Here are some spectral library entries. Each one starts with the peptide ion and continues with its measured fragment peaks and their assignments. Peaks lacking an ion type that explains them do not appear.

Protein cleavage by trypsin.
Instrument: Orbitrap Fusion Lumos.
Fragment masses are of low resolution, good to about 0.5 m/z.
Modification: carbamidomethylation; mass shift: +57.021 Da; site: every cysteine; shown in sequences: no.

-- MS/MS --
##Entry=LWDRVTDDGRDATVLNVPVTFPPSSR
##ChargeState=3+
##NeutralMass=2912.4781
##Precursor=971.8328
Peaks
pico 957.37 intens. 100 <y18^2>
pico 1014.84 intens. 50 <y19^2>
pico 987.64 intens. 48 <y9>
pico 1001.57 intens. 38 <b8>
pico 886.55 intens. 29 <b7>
pico 914.73 intens. 22 <b16^2>
pico 1186.33 intens. 20 <b21^2>
pico 834.06 intens. 20 <y23^3>
pico 1200.70 intens. 14 <y11>
pico 1584.91 intens. 14 <y15>
pico 1313.82 intens. 14 <y12>
pico 665.46 intens. 13 <b11^2>
pico 1112.82 intens. 12 <b20^2>
pico 1086.74 intens. 12 <y10>
pico 857.75 intens. 11 <b15^2>
pico 791.50 intens. 9 <y7>
pico 543.44 intens. 9 <y5 or a4>
pico 872.48 intens. 8 <y24^3 or y8-H2O>
pico 526.44 intens. 8 <y5-NH3>
pico 1298.86 intens. 8 <y24-H2O^2>
pico 919.66 intens. 8 <y17-H2O^2>
pico 1234.80 intens. 8 <b22^2>
Reliability: 99%

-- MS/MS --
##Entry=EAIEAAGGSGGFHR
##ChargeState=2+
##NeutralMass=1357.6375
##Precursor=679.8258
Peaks
pico 774.38 intens. 100 <y8>
pico 845.46 intens. 99 <y9>
pico 916.51 intens. 82 <y10>
pico 1045.49 intens. 76 <y11>
pico 717.39 intens. 24 <y7>
pico 671.00 intens. 18 <precursor-H2O^2>
pico 514.36 intens. 16 <b5>
pico 201.09 intens. 15 <b2>
pico 314.22 intens. 15 <b3>
pico 579.99 intens. 11 <y12^2>
pico 573.31 intens. 10 <y5>
pico 660.45 intens. 10 <y6>
pico 1158.62 intens. 10 <y12>
pico 458.93 intens. 10 <y10^2>
pico 1027.45 intens. 10 <y11-H2O>
pico 523.41 intens. 9 <y11^2>
pico 443.28 intens. 8 <b4>
pico 296.18 intens. 8 <b3-H2O>
pico 496.28 intens. 7 <b5-H2O>
pico 312.23 intens. 5 <y2>
pico 1184.57 intens. 4 <b13>
pico 423.34 intens. 4 <y9^2>
pico 175.08 intens. 4 <y1>
pico 756.35 intens. 4 <y8-H2O>
pico 183.14 intens. 3 <b2-H2O>
pico 899.51 intens. 3 <y10-NH3>
pico 661.60 intens. 3 <y6+i>
pico 828.49 intens. 3 <y9-NH3>
pico 585.28 intens. 3 <b6>
pico 486.32 intens. 3 <a5>
pico 387.81 intens. 3 <y8^2>
pico 516.31 intens. 3 <y4>
pico 415.24 intens. 2 <a4>
pico 557.36 intens. 2 <a6>
pico 173.20 intens. 2 <a2>
pico 567.23 intens. 2 <b6-H2O>
Reliability: 99%

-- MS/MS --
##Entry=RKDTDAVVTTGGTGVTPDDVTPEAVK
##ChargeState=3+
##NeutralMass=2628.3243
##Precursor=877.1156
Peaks
pico 1070.59 intens. 100 <y10>
pico 1171.62 intens. 58 <y11>
pico 543.37 intens. 34 <y5>
pico 885.50 intens. 32 <b8>
pico 786.48 intens. 27 <b7>
pico 1327.72 intens. 23 <y13>
pico 535.91 intens. 21 <y10^2>
pico 858.55 intens. 17 <y8>
pico 1542.79 intens. 16 <y16>
pico 1359.71 intens. 16 <b14>
pico 644.49 intens. 15 <y6>
pico 671.52 intens. 14 <b14-H2O^2>
pico 1201.64 intens. 13 <b12>
pico 743.45 intens. 13 <y7>
pico 680.55 intens. 12 <b14^2>
pico 1458.86 intens. 12 <b15>
pico 586.48 intens. 12 <y11^2>
pico 973.54 intens. 11 <y9>
pico 986.55 intens. 11 <b9>
pico 1430.78 intens. 11 <a15>
pico 1144.67 intens. 10 <b11>
pico 1270.71 intens. 10 <y12>
pico 1087.62 intens. 9 <b10>
pico 968.59 intens. 9 <b9-H2O>
pico 616.30 intens. 9 <b5>
pico 758.49 intens. 8 <a7>
pico 780.63 intens. 8 <b16^2>
pico 1485.79 intens. 8 <y15>
pico 1559.80 intens. 7 <b16>
pico 687.40 intens. 7 <b6>
pico 1127.65 intens. 6 <b11-NH3>
pico 857.55 intens. 6 <a8>
pico 1302.75 intens. 6 <b13>
pico 393.95 intens. 6 <b7^2>
pico 643.07 intens. 6 <b13-H2O^2>
pico 1059.63 intens. 5 <a10>
pico 1428.76 intens. 5 <y14>
pico 1643.95 intens. 5 <y17>
pico 1052.60 intens. 5 <y10-H2O>
Reliability: 99%

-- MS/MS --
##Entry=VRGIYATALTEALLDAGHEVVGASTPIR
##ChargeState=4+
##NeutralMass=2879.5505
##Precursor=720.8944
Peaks
pico 701.45 intens. 100 <y7>
pico 761.67 intens. 93 <y15^2>
pico 968.75 intens. 87 <y19^2>
pico 832.50 intens. 83 <b8>
pico 991.70 intens. 82 <b19^2>
pico 853.67 intens. 81 <y17^2>
pico 705.21 intens. 77 <y14^2>
pico 818.21 intens. 67 <y16^2>
pico 1041.33 intens. 64 <b20^2>
pico 800.53 intens. 56 <y8>
pico 1028.59 intens. 50 <y10>
pico 945.59 intens. 50 <b9>
pico 917.89 intens. 36 <y18^2>
pico 573.33 intens. 34 <y5>
pico 899.57 intens. 32 <y9>
pico 716.54 intens. 31 <precursor-H2O^4>
pico 1246.76 intens. 29 <b12>
pico 515.06 intens. 26 <y10^2 or b10-H2O^2>
pico 647.60 intens. 25 <y13^2>
pico 644.42 intens. 25 <y6>
pico 588.60 intens. 23 <b11^2>
pico 524.12 intens. 22 <b10^2>
pico 583.51 intens. 22 <y11^2>
pico 743.49 intens. 22 <b7-H2O>
pico 1090.81 intens. 21 <b21^2>
pico 385.30 intens. 21 <y3>
pico 660.39 intens. 20 <b6>
pico 959.73 intens. 20 <y19-H2O^2>
pico 1222.73 intens. 16 <y12>
pico 1293.82 intens. 16 <y13>
pico 416.93 intens. 15 <b8^2>
Reliability: 99%